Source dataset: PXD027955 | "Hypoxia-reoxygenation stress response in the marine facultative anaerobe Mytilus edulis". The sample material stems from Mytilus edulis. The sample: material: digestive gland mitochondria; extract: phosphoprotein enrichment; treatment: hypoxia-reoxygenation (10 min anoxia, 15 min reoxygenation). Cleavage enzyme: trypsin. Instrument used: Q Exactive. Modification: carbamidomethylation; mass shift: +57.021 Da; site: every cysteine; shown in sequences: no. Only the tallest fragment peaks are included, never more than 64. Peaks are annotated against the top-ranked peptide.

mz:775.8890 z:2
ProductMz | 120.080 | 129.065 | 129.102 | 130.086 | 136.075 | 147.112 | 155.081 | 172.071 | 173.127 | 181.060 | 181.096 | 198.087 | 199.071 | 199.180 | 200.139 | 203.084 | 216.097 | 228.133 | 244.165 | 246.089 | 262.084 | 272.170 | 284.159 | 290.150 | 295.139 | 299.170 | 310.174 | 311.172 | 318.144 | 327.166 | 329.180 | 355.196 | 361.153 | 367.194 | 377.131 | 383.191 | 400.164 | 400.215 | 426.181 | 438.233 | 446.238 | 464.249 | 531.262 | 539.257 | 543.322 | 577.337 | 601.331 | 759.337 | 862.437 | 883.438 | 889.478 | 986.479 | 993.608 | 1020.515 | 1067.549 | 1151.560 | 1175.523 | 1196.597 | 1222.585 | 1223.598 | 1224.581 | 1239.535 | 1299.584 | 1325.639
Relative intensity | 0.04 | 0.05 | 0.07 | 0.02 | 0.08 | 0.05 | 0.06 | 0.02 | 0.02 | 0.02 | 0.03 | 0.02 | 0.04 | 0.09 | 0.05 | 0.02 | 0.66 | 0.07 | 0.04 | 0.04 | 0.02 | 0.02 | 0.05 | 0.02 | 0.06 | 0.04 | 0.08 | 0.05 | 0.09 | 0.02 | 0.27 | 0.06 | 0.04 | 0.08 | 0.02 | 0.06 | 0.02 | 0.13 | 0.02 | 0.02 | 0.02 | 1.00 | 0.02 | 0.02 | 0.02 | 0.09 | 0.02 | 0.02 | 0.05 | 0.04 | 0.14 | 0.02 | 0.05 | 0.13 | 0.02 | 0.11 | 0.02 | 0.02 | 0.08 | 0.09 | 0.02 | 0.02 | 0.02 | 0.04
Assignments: 147.11 is y1+ | 310.17 is y2+ | 367.19 is y3+ | 464.25 is y4+ | 577.34 is y5+ | 889.48 is y8+ | 1020.52 is y9+ | 1151.56 is y10+ | 1222.59 is y11+ | 216.10 is b2+ | 329.18 is b3+ | 400.22 is b4+ | 531.26 is b5+ | 129.10 is y1-H2O+ | 130.09 is y1-NH3+ | 446.24 is y4-H2O+ | 198.09 is b2-H2O+ | 199.07 is b2-NH3+ | 311.17 is b3-H2O+ | 383.19 is b4-NH3+ | 1223.60 is b12-H2O+ | 1224.58 is b12-NH3+ | 155.08 is internal PG | 200.14 is internal NL-CO | 203.08 is internal AM | 228.13 is internal NL | 246.09 is internal MN | 299.17 is internal NLA | 318.14 is internal PGY | 377.13 is internal MMN | 136.08 is imm(Y)
Rank 1: TNLAMMNPTLPGYK
Certainty: very high
Lower-ranked matches: n/a
Modifications: none; Chemical formula: C68H111N17O20S2; Theoretical neutral mass: 1549.7633 Da; Error: +0.1 ppm; Cleavages seen: 10 of 13; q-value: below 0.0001; Species: Mytilus edulis; Order not shown by the fragments: T1-N2, N7-T9